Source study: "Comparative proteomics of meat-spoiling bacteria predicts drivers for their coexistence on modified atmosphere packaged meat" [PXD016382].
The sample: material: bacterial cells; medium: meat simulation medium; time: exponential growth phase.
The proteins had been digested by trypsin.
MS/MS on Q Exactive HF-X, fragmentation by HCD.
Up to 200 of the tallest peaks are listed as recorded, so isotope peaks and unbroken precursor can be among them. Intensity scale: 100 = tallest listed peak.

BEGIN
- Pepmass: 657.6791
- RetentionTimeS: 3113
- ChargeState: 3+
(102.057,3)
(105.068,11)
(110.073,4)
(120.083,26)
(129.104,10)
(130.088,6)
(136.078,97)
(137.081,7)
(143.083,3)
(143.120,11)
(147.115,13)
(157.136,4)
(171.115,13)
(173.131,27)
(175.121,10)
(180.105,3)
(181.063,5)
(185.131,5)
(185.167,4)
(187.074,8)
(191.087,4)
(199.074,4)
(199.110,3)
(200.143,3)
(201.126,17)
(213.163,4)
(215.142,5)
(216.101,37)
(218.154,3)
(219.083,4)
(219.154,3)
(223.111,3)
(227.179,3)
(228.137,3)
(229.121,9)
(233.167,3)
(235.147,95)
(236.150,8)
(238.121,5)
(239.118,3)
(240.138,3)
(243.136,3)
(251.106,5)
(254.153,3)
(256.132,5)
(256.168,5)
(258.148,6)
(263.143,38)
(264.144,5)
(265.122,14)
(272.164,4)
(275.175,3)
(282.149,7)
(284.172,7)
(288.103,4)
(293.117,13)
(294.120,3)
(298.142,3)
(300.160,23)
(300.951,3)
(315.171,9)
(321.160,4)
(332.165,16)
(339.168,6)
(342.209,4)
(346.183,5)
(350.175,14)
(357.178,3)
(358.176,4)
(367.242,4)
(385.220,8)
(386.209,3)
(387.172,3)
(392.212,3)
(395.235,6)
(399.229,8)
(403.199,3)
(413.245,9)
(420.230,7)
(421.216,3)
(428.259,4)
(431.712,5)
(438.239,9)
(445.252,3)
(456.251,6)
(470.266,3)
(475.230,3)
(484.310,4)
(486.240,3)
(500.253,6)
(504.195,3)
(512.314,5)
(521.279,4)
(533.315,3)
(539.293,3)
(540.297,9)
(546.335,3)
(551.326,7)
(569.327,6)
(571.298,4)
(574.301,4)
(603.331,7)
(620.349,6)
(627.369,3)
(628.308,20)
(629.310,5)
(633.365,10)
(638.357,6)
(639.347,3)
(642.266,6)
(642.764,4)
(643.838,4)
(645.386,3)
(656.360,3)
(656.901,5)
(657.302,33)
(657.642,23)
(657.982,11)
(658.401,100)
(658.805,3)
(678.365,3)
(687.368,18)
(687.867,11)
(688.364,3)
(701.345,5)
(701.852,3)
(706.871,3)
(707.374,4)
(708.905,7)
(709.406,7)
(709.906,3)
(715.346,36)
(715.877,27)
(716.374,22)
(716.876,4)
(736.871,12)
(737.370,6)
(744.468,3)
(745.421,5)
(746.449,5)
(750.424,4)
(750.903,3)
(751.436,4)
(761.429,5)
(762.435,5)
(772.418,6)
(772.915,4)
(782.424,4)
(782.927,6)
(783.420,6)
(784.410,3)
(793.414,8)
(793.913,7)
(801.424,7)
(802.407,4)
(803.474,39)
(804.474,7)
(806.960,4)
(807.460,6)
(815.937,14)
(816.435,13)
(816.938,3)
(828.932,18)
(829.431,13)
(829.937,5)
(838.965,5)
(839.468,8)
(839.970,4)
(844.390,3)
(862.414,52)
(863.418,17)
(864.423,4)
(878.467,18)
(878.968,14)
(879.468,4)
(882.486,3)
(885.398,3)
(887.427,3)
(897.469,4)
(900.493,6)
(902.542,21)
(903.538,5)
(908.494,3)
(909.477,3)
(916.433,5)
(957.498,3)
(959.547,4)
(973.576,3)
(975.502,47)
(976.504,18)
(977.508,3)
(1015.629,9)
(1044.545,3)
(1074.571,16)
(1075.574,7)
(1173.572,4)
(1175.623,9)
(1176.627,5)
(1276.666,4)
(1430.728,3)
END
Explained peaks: 216.101: b2; 120.083: Imm-F; 828.932: y14²⁺; 878.467: y15²⁺; 878.968: y15²⁺ isotope; 829.431: y14²⁺ isotope; 736.871: y12²⁺; 175.121: y1; 540.297: y4; 315.171: b3; 793.414: y13²⁺; 793.913: y13²⁺ isotope; 737.370: y12²⁺ isotope; 701.345: y11²⁺; 916.433: y7; 829.937: y14²⁺ 2nd isotope; 110.073: Imm-H; 643.838: y10²⁺; 199.074: b2-NH3; 879.468: y15²⁺ 2nd isotope; 1173.572: y9; 1044.545: y8; 102.057: Imm-E; 701.852: y11²⁺ isotope; 298.142: b3-NH3; 784.410: y13-H2O²⁺; 909.477: b9-H2O; 386.209: b4
Leading candidate: SQVALADIEKNFDHLDR (probable, 90%)
Formula: C85H135N25O29; Precursor error: +15.1 ppm; Share of listed intensity explained: 13%; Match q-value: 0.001; Residues whose order the peaks leave open: S1-Q2, N11-D13, H14-D16
Likely also present: EGILVGISSGAAIK (2+), giving 147.115: y1; 187.074: b2; 300.160: b3; 413.245: b4; 512.314: b5; 546.335: y6; 633.365: y7; 746.449: y8; 803.474: y9; 902.542: y10; 1015.629: y11